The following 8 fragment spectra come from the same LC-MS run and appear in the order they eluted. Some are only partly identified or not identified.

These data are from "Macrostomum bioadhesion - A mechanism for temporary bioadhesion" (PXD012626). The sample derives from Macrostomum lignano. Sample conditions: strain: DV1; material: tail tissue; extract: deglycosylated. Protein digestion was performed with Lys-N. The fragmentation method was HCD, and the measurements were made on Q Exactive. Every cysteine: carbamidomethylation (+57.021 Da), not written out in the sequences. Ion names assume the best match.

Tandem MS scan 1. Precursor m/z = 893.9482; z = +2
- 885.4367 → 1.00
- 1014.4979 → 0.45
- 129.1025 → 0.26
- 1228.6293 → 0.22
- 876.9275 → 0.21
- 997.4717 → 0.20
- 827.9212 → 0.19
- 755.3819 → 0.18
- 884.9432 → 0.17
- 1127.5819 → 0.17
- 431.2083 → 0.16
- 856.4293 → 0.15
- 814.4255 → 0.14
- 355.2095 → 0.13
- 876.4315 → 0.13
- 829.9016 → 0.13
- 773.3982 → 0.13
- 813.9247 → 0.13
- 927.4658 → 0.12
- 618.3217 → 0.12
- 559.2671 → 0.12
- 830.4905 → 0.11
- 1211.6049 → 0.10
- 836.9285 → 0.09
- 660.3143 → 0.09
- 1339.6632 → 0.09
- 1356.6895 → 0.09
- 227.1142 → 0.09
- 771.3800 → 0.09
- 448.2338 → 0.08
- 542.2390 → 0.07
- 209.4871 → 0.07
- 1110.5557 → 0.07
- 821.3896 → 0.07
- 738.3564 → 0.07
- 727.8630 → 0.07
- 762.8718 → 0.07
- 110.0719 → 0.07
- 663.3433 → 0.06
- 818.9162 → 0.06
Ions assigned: y5 (618.32) | y6 +H (755.38) | y7 +T (856.43) | y8 +A (927.47) | y9 +S (1014.50) | y10 +I (1127.58) | y11 +T (1228.63) | y12 +Q (1356.69) | y16^2+ (829.90) | b5 (431.21) | b6 +Q (559.27) | b7 +T (660.31) | b8 +I (773.40) | b13^2+ (663.34) | b14^2+ +E (727.86) | b15^2+ +S (771.38) | b16^2+ +L (827.92) | y6-NH3 (738.36) | y9-NH3 (997.47) | y10-NH3 (1110.56) | y11-NH3 (1211.60) | y12-NH3 (1339.66) | y16-NH3^2+ (821.39) | b6-NH3 (542.24) | b15-NH3^2+ (762.87) | b16-H2O^2+ (818.92) | precursor-H2O^2+ (884.94) | precursor-NH3^2+ (885.44) | immonium H (110.07)
Best match: KGGGMQTISATHRESLN, 99%
Mods: none
Matched intensity: 76%

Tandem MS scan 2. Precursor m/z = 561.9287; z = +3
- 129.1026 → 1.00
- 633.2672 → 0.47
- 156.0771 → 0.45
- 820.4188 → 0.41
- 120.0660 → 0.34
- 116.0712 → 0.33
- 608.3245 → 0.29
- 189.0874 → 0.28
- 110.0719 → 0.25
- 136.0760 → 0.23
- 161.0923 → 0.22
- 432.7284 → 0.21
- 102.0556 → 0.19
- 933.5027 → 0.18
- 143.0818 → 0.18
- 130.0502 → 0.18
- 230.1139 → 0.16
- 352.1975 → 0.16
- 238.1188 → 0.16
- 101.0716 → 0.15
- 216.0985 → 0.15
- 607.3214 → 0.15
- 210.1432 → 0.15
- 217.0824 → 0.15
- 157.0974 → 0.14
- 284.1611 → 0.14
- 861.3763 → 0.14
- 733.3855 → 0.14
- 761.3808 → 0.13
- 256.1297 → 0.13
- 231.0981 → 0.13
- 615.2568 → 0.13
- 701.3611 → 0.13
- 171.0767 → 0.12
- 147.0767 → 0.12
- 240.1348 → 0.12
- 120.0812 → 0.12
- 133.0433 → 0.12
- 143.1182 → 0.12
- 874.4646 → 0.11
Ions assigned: y1 +T (120.07) | b6 (633.27) | b8 +LD (861.38) | y1-H2O (102.06) | y2-H2O (216.10) | y2-NH3 (217.08) | b2-H2O (240.13) | b6-H2O (615.26) | immonium C(cam) (133.04)
Best match: KECGTGLDSTKLCNT, 60%

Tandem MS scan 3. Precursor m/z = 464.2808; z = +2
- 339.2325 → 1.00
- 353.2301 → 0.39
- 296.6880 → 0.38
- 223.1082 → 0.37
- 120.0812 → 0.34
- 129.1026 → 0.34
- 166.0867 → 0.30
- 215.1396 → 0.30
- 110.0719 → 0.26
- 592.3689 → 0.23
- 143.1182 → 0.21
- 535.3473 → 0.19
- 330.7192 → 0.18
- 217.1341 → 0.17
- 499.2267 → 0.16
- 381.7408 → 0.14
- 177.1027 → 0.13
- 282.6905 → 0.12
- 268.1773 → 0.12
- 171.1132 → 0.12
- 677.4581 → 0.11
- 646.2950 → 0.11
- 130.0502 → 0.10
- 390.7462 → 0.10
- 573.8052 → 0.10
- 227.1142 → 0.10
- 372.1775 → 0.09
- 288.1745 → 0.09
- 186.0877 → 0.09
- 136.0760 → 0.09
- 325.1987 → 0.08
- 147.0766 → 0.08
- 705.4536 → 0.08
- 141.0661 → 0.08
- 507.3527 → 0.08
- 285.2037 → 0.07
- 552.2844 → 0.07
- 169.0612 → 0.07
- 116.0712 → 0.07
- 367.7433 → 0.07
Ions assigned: y1 +F (166.09) | y2 +G (223.11) | b2 +KR (285.20) | b4 +IH (535.35) | b4^2+ (268.18) | b5 +G (592.37) | b5^2+ (296.69) | b6 +I (705.45) | b6^2+ (353.23) | b7^2+ +G (381.74) | b5-NH3^2+ (288.17) | a4 (507.35) | a6 (677.46) | internal-GI-CO (143.12) | internal-GI (171.11) | immonium H (110.07) | immonium F (120.08)
Best match: KRIHGIGF, 99%
Mods: none
Matched intensity: 49%

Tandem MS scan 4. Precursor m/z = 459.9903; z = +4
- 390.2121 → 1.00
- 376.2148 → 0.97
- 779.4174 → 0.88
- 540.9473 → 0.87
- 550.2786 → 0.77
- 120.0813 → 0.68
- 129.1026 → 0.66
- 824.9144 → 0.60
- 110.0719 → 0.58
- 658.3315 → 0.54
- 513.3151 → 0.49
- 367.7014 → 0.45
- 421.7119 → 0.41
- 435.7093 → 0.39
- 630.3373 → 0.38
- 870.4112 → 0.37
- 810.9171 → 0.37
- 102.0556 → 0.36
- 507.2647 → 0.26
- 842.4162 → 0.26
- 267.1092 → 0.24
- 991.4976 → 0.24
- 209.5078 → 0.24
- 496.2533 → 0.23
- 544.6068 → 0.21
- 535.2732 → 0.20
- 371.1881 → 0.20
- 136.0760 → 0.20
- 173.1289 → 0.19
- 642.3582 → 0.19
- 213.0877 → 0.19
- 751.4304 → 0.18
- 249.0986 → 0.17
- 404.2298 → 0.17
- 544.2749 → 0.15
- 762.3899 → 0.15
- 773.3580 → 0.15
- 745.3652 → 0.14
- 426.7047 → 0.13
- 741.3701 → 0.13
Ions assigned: b4 (513.32) | b5 +E (642.36) | b6 +H (779.42) | b6^2+ (390.21) | b8 +PD (991.50) | b8^2+ (496.25) | b12^3+ (507.26) | b13^2+ +E (824.91) | b13^3+ (550.28) | b6-NH3 (762.39) | b10-H2O^2+ (658.33) | internal-PDWRVS (741.37) | immonium E (102.06) | immonium H (110.07)
Best match: KIRDEHPDWRVSEVA, 90%
Mods: none
Matched intensity: 43%

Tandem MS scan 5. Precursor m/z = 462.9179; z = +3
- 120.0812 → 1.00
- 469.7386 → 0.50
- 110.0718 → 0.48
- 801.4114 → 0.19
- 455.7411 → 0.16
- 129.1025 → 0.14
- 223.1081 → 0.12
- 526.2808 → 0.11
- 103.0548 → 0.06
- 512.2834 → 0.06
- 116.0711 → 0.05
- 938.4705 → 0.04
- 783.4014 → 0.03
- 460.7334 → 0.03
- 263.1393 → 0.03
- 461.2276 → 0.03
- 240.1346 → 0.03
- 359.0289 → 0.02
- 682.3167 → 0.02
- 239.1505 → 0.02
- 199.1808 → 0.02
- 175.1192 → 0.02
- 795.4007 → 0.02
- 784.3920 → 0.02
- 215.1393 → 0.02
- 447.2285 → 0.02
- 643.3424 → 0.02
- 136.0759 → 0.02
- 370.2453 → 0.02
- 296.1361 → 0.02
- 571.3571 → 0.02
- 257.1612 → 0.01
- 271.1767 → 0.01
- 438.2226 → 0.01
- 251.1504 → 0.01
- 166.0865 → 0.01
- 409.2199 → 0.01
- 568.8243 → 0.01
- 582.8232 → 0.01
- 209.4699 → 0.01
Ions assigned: y2 +FG (223.11) | b2 +KQ (257.16) | b3 +L (370.25) | b6 +TGD (643.34) | b8 +SA (801.41) | b9 +H (938.47) | b9^2+ (469.74) | b10^2+ +L (526.28) | b11^2+ +L (582.82) | b2-H2O (239.15) | b2-NH3 (240.13) | b8-H2O (783.40) | b8-NH3 (784.39) | b9-H2O^2+ (460.73) | b9-NH3^2+ (461.23) | internal-LT (215.14) | internal-HL (251.15) | internal-SAH (296.14) | internal-SAHL (409.22) | immonium H (110.07) | immonium F (120.08)
Best match: KQLTGDSAHLLFG, 99%
Mods: none
Matched intensity: 79%

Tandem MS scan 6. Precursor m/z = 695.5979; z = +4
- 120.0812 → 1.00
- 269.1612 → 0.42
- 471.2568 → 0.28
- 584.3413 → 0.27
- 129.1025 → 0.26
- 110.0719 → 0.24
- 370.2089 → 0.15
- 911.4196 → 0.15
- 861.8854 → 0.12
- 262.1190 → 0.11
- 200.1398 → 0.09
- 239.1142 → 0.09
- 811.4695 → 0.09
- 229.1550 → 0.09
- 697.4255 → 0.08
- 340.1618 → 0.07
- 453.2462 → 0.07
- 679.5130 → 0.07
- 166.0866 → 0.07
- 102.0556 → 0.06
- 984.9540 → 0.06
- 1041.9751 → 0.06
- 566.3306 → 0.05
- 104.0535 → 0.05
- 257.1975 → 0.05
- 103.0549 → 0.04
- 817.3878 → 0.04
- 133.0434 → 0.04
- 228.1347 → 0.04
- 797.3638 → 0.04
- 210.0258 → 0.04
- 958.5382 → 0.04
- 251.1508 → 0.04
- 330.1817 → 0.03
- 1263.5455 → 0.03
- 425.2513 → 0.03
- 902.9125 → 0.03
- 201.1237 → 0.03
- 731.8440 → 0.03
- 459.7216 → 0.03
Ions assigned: y2 +HI (269.16) | y3 +T (370.21) | y4 +T (471.26) | y5 +L (584.34) | y6 +L (697.43) | y7 +N (811.47) | y8 +F (958.54) | b2 +KK (257.20) | b2^2+ (129.10) | b7 (817.39) | b8^2+ +T (459.72) | b12 (1263.55) | b14^2+ +KA (731.84) | b15^2+ +M (797.36) | b16^2+ +E (861.89) | b17^2+ +V (911.42) | b18^2+ +F (984.95) | b19^2+ +N (1041.98) | y2-H2O (251.15) | y4-H2O (453.25) | y5-H2O (566.33) | b17-NH3^2+ (902.91) | internal-AK (200.14) | internal-NL (228.13) | internal-TH (239.11) | internal-FN (262.12) | internal-TTH (340.16) | immonium E (102.06) | immonium M (104.05) | immonium H (110.07) | immonium F (120.08) | immonium C(cam) (133.04)
Best match: KKGMENETCGGAKAMEVFNLLTTHI, 99%
Mods: only the fixed ones
Matched intensity: 91%

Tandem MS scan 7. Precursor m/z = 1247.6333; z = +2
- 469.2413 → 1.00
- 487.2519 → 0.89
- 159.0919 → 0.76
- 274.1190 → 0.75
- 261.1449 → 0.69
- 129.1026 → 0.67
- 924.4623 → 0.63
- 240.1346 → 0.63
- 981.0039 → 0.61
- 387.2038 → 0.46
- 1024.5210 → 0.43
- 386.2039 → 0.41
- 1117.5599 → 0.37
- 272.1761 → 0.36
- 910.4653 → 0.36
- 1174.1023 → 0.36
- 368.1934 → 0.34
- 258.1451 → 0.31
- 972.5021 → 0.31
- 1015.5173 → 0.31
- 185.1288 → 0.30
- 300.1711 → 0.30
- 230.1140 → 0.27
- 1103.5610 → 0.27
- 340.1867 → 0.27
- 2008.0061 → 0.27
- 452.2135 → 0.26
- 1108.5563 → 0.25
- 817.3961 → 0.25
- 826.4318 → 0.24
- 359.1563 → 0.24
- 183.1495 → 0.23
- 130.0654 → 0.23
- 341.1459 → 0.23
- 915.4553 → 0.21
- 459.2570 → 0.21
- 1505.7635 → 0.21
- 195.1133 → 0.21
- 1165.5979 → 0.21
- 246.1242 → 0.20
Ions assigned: y2 +LE (261.14) | y14 (1505.76) | y18 (2008.01) | b2 +KE (258.15) | b3 +Q (386.20) | b4 +T (487.25) | b7 +PIE (826.43) | b15^2+ (817.40) | b17^2+ +TI (924.46) | b18^2+ +I (981.00) | b19^2+ +S (1024.52) | b20^2+ +W (1117.56) | b21^2+ +L (1174.10) | b2-H2O (240.13) | b3-H2O (368.19) | b4-H2O (469.24) | b17-H2O^2+ (915.46) | b19-H2O^2+ (1015.52) | b20-H2O^2+ (1108.56) | b21-NH3^2+ (1165.60) | a4 (459.26) | internal-QT (230.11) | internal-SW-CO (246.12) | internal-WL-CO (272.18) | internal-SW (274.12) | internal-WL (300.17) | internal-PIE (340.19) | internal-EQT-H2O (341.15) | internal-EQT (359.16) | internal-ISW (387.20) | immonium W (159.09)
Best match: KEQTPIEYSGGRTADTIISWLE, 99%
Mods: none
Matched intensity: 82%

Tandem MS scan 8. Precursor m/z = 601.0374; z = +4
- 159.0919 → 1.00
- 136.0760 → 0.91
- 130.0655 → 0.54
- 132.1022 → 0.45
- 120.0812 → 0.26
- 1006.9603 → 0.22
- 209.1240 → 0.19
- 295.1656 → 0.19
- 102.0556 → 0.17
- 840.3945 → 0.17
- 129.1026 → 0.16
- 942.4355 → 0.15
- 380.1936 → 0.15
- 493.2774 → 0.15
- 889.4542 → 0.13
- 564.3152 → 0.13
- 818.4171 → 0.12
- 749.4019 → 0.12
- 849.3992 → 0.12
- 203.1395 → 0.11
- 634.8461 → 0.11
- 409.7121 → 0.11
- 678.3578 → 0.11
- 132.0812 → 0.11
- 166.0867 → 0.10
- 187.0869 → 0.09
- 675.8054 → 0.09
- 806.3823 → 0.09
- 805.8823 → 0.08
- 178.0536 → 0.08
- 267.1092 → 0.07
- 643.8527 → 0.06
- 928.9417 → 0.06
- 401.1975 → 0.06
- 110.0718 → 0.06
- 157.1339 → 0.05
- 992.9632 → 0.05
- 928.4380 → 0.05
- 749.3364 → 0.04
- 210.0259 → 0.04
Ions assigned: y1 +I (132.10) | y2 +A (203.14) | b11^2+ (675.81) | b12^2+ +F (749.34) | b13^2+ +L (805.88) | b14^2+ +S (849.40) | b15^2+ +W (942.44) | b16^2+ +E (1006.96) | b14-H2O^2+ (840.39) | immonium E (102.06) | immonium F (120.08) | immonium W (159.09) | b13^2+ iso1 (806.38)
Best match: KSRFTDDDRNDFLSWEWAI, 90%
Mods: none
Matched intensity: 43%